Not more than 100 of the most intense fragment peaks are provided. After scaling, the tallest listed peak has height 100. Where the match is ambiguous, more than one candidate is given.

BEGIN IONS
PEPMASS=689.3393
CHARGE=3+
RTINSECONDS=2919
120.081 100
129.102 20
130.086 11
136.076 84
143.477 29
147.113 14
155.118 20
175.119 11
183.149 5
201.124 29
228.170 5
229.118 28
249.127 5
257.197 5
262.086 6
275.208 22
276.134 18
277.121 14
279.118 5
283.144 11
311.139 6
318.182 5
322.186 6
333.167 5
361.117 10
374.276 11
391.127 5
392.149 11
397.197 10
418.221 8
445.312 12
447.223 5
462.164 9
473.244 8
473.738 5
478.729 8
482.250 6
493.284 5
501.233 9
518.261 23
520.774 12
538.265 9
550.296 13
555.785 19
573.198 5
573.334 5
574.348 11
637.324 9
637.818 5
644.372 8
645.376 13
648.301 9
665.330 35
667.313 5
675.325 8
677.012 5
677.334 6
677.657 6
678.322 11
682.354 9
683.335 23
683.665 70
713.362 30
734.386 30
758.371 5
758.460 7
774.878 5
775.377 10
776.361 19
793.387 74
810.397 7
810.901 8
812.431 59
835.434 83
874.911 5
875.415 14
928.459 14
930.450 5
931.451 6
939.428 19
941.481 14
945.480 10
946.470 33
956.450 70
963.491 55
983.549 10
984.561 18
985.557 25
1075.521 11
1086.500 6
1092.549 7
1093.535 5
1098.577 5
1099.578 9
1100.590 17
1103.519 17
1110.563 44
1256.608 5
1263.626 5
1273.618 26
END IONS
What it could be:
  (+26)-KYEAFQYFQTC(cam)EAVKK (90%)
Mods: an acetaldehyde adduct on the N-terminus and carbamidomethylation on C11
Mass error: -0.9 ppm
Matched intensity: 69%
Residues the ladder does not order: C11-E12
Interpreted peaks: 120.081 [imm(F)], 136.076 [imm(Y)], 835.434 [y7], 793.387 [b6], 683.665 [p-NH3+++], 956.450 [b7], 963.491 [y8], 1110.563 [y9], 665.330 [b5], 946.470 [y8-NH3], 734.386 [y6], 1273.618 [y10], 518.261 [b4], 683.335 [p-H2O+++], 275.208 [y2], 155.118 [b1], 129.102 [y1-H2O], 776.361 [b6-NH3], 939.428 [b7-NH3], 555.785 [y9++], 276.134 [int FQ], 1103.519 [b8], 147.113 [y1], 928.459 [a7], 445.312 [y4], 130.086 [y1-NH3], 1075.521 [a8], 283.144 [int YF-CO], 374.276 [y3], 945.480 [y8-H2O], 397.197 [b6++], 361.117 [int C(cam)EA], 775.377 [b6-H2O], 462.164 [int TC(cam)EA], 501.233 [b4-NH3], 648.301 [b5-NH3], 418.221 [y7++], 810.901 [y13++ iso1], 478.729 [b7++], 473.244 [y8-H2O++], 1092.549 [y9-H2O], 810.397 [y13++], 482.250 [y8++], 1086.500 [b8-NH3], 262.086 [int TC(cam)], 311.139 [int YF], 774.878 [y12++], 391.127 [int TC(cam)E], 1093.535 [y9-NH3], 447.223 [b3], 318.182 [b2], 874.911 [y14++], 228.170 [int VK], 473.738 [y8-NH3++], 1256.608 [y10-NH3], 333.167 [b5++], 257.197 [y2-H2O]

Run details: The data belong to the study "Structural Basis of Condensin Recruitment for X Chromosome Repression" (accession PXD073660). Source species: Caenorhabditis elegans. Experimental condition: treatment: BS3 cross-linking; dose: 0.5 mM BS3; extract: in-gel trypsin digest of cross-linked bands. Peptides were generated by digestion with trypsin. Instrument for these spectra: Orbitrap Ascend.